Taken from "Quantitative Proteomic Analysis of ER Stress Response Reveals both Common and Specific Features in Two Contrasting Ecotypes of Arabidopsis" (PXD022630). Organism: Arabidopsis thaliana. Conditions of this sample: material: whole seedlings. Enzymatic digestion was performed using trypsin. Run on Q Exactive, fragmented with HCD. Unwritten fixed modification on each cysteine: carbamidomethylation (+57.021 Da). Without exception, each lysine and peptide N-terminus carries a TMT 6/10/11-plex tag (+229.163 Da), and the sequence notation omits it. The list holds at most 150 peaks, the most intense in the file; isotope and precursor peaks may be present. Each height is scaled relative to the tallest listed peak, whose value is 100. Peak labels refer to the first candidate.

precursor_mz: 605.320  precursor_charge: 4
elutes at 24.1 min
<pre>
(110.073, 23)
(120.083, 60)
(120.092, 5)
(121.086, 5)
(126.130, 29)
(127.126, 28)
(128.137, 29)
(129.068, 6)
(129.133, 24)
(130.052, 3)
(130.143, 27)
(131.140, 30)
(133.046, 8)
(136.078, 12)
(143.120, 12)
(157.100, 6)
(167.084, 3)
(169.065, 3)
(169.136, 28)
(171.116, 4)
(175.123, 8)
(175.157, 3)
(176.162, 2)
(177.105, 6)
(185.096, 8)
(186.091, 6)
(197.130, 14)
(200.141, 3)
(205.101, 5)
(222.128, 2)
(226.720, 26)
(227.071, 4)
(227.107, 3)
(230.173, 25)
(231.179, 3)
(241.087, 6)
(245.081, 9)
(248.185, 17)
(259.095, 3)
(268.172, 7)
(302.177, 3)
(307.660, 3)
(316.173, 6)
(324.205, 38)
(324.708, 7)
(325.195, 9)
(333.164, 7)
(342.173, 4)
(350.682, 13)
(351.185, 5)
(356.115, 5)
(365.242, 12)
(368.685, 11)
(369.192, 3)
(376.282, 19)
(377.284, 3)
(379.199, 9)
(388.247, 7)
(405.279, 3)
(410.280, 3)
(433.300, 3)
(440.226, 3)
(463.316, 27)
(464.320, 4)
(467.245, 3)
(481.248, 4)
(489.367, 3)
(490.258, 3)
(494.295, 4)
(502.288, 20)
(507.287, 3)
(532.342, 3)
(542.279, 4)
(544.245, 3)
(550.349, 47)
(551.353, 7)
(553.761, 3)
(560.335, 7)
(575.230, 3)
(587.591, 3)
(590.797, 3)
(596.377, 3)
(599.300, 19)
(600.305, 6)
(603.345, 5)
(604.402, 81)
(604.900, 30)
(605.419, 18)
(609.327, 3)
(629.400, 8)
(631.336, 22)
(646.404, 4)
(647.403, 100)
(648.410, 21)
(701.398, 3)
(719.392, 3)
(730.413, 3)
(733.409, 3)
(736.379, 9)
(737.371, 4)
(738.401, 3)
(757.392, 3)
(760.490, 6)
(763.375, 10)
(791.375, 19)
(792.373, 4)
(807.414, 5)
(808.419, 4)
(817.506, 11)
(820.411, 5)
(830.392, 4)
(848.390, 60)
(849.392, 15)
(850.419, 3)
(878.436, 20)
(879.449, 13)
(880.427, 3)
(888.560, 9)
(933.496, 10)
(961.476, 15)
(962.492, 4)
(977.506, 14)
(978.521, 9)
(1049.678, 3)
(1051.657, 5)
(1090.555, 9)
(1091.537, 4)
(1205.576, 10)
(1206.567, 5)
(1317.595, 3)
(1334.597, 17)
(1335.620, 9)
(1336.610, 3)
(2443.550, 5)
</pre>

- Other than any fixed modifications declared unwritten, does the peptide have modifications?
  No, none.

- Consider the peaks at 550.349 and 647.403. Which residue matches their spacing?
  Measured gap 97.054 versus residue mass 97.053: a match to proline (P).

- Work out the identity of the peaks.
  376.282 y_1+ | 463.316 y_2+ | 550.349 y_3+ | 647.403 y_4+ | 324.205 y_4++ | 760.490 y_5+ | 817.506 y_6+ | 888.560 y_7+ | 388.247 b_2+ | 502.288 b_3+ | 631.336 b_4+ | 791.375 b_5+ | 848.390 b_6+ | 961.476 b_7+ | 1334.597 b_10+ | 532.342 y_3-H2O+ | 629.400 y_4-H2O+ | 603.345 a_4+ | 763.375 a_5+ | 129.068 internal-AG | 143.120 internal-GI-CO | 157.100 internal-PS-CO | 167.084 internal-PS-H2O | 169.136 internal-PV-CO | 171.116 internal-GI | 185.096 internal-PS | 197.130 internal-PV | 227.071 internal-ED-H2O | 227.107 internal-EP | 245.081 internal-ED | 268.172 internal-PVA | 325.195 internal-PVAG | 133.046 Imm-C(cam) | 230.173 intact tag | 126.130 tag reporter | 127.126 tag reporter | 128.137 tag reporter | 129.133 tag reporter | 130.143 tag reporter | 131.140 tag reporter | 231.179 intact tag M+1 | 324.708 y_4++ M+1 | 377.284 y_1+ M+1 | 464.320 y_2+ M+1 | 551.353 y_3+ M+1 | 648.410 y_4+ M+1 | 792.373 b_5+ M+1 | 849.392 b_6+ M+1 | 962.492 b_7+ M+1 | 1335.620 b_10+ M+1 | 1336.610 b_10+ M+2

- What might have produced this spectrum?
  GTNECGIEDEPVAGLPSSK
Confidence in the match: almost certain

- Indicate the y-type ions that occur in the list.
  y1, y2, y3, y4, y5, y6 and y7.